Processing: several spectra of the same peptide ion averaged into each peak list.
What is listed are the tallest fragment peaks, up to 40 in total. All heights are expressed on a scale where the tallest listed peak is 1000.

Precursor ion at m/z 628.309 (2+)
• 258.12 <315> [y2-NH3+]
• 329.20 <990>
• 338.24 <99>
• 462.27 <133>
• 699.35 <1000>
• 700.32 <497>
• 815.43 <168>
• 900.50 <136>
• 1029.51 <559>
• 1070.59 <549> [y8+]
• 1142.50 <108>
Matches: {"NAEYFAWVQK": "60%"}

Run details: Sample from Escherichia coli. Peptides were fragmented with HCD. Expect fragment mass errors of up to 0.5 m/z.